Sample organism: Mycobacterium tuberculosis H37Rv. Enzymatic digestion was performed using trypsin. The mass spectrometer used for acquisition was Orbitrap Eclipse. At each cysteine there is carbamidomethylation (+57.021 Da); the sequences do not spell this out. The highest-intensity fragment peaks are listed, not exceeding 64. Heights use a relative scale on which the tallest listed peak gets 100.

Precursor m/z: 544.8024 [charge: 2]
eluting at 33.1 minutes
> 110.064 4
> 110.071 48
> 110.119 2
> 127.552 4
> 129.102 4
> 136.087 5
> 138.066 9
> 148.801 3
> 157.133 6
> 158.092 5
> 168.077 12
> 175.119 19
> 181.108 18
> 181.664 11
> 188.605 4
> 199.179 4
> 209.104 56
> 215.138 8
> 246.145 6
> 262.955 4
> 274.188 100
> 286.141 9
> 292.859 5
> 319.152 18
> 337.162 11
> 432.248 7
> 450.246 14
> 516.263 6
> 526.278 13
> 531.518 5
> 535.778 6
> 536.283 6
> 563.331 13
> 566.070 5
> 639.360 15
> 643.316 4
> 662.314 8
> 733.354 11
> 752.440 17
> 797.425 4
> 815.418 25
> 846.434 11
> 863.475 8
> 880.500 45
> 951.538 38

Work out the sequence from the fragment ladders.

At charge 2+, a precursor m/z of 544.8024 gives a neutral mass of 1087.590 Da.

Beginning at water plus a proton (19.018), read the y ions from the C-terminus:
y1 175.119: +156.101 = R
y2 274.188: +99.069 = V
y4 526.278: +252.090 = tentatively D + H, order unknown
y5 639.360: +113.082 = L/I
y6 752.440: +113.080 = L/I
y7 880.500: +128.060 = Q
y8 951.538: +71.038 = A
Subtract the last y ion from the whole peptide (MH+): 137.06 = H

b series from the N-terminal end, starting value H+ (1.007):
b2 209.104: +208.097 = tentatively A + H, order unknown
b3 337.162: +128.058 = Q
b4 450.246: +113.084 = L/I
b5 563.331: +113.085 = L/I
b7 815.418: +252.087 = tentatively D + H, order unknown
Remainder from the last b ion to MH+ minus water: 255.17 = tentatively R + V, order unknown

Putting the steps together: HAQLL{252.087}VR. This is not a full sequence. L stands for leucine or isoleucine, which have the same mass.

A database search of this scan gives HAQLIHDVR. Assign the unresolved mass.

Gap 252.087 -> HD (252.086)
The peptide's calculated mass is 1087.589 Da.

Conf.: 99%
Peak annotations:
imm. H	110.07
y1-17	158.09
y1	175.12
a2	181.11
b2	209.10
y2	274.19
b3-18	319.15
b3	337.16
b4	450.25
y4	526.28
b5	563.33
y5	639.36
y6	752.44
b7	815.42
y7-17	863.48
y7	880.50
y8	951.54